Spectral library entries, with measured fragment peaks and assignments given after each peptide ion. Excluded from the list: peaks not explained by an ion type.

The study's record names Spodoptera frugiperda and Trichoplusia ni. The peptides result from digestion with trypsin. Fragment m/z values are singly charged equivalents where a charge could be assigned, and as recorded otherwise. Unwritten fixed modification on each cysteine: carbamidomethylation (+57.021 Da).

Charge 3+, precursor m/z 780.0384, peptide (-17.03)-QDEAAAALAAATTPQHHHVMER
1840.9260 <268> [y17]; 1769.8875 <350> [y16]; 1698.8615 <378> [y15]; 1443.7050 <128> [y12]; 1372.6415 <67> [y11]; 1170.5646 <999> [y9]; 945.4501 <75> [y7]; 808.3875 <83> [y6]
793.3824 <355> [y14^2]; 757.8679 <279> [y13^2]; 671.3289 <66> [y5]; 640.2603 <78> [b7]; 569.2172 <335> [b6]; 498.1809 <464> [b5]; 427.1465 <609> [b4]; 356.1079 <347> [b3]
256.1653 <62> [int AAL]; 227.0658 <44> [b2]; 214.1193 <61> [int AAA]; 201.0860 <67> [int EA]
Conf.: 0.99

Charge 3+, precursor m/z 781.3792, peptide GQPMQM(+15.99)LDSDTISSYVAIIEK
1220.4832 <74> [b11]; 1202.4850 <162> [b11-H2O]; 1122.6510 <37> [y10]; 1009.5564 <999> [y9]; 922.5287 <283> [y8]; 835.4939 <267> [y7]; 802.3541 <74> [b7]; 732.3055 <260> [int PMQM(+15.99)LD]
689.2692 <32> [b6]; 672.4309 <304> [y6]; 617.2844 <76> [int PMQM(+15.99)L]; 573.3622 <287> [y5]; 542.2424 <38> [b5]; 502.3246 <127> [y4]; 421.2104 <38> [int SYVA]; 389.2404 <240> [y3]
357.1598 <126> [int QPM]; 350.1731 <28> [int SYV]; 338.1343 <25> [int SSY]; 276.1551 <85> [y2]; 258.1456 <85> [y2-H2O]; 251.1027 <37> [int SY]; 243.1334 <24> [int IE]; 201.1244 <34> [int IS]
186.0870 <252> [b2]; 175.0706 <23> [int SS]; 169.0615 <158> [b2-NH3]; 147.1124 <88> [y1]; 136.0759 <161> [imm. Y]; 129.1026 <348> [y1-H2O]
Conf.: 0.95
Alternative assignments: GQPM(+15.99)QMLDSDTISSYVAIIEK (confidence 0.05)

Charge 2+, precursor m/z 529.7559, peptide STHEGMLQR
1058.5016 <451> [precursor]; 870.4249 <999> [y7]; 733.3653 <820> [y6]; 604.3247 <607> [y5]; 547.3045 <57> [y4]; 486.2397 <87> [y8^2]; 308.1369 <87> [b3-H2O]; 175.1185 <74> [y1]
Conf.: 0.99

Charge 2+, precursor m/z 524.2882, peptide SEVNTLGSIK
831.4963 <999> [y8]; 814.4720 <179> [y8-NH3]; 732.4250 <880> [y7]; 715.4077 <69> [y7-NH3]; 714.4169 <56> [y7-H2O]; 618.3844 <228> [y6]; 517.3361 <82> [y5]; 404.2511 <168> [y4]
260.1974 <47> [y2]; 217.0819 <959> [b2]; 201.1236 <53> [int SI]; 189.0870 <702> [a2]; 147.1127 <186> [y1]; 130.0858 <70> [y1-NH3]; 129.1020 <79> [y1-H2O]
Conf.: 0.99